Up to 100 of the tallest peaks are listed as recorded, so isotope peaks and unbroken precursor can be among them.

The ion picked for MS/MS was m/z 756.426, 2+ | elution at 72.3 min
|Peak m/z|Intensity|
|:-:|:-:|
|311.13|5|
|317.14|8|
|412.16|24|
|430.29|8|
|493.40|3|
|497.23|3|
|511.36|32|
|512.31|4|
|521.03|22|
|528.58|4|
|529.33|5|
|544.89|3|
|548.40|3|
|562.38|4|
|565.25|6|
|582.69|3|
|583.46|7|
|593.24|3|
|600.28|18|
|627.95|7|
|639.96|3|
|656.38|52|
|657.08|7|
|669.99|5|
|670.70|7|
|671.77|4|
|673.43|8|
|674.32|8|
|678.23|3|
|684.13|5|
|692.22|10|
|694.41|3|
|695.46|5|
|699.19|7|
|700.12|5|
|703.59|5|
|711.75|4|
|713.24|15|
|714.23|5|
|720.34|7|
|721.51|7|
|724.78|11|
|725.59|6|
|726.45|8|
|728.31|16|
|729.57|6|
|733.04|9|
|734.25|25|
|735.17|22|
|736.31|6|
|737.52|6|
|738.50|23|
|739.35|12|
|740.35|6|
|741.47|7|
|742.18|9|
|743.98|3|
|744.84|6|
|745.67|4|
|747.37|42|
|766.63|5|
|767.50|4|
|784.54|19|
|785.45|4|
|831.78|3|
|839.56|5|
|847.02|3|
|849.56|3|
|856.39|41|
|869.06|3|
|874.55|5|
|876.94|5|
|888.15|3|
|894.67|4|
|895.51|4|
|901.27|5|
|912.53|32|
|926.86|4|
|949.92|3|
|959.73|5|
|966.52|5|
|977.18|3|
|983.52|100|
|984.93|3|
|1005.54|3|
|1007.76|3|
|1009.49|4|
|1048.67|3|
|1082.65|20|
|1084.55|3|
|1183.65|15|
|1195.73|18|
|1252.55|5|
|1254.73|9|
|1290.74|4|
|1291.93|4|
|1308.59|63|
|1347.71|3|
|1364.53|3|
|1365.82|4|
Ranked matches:
1. (+57.02)-LSATVAQQPELIGK 0.70
2. something else 0.30
Neutral mass: 1510.837 Da
Assignments: b3-18 at 311.13, y3 at 317.14, b4-18 at 412.16, y4 or b4 at 430.29, b5-18 at 511.36, b5-18 iso1 at 512.31, b5 at 529.33, b6 at 600.28, y6 at 656.38, b7 at 728.31, p-18^2 at 747.37, y7 at 784.54, y7 iso1 at 785.45, b8 at 856.39, y8-17 at 895.51, y8 at 912.53, y9-17 at 966.52, y9 at 983.52, y10 at 1082.65, y11 at 1183.65, b11 at 1195.73, y12 at 1254.73, b12-18 at 1290.74, b12-18 iso1 at 1291.93, b12 at 1308.59, b13-18 at 1347.71, b13 at 1365.82

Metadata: The sample material stems from Bacillus subtilis subsp. subtilis str. 168. The enzyme used for digestion was trypsin. Peptides were fragmented with CID. Expect fragment mass errors of up to 0.5 m/z.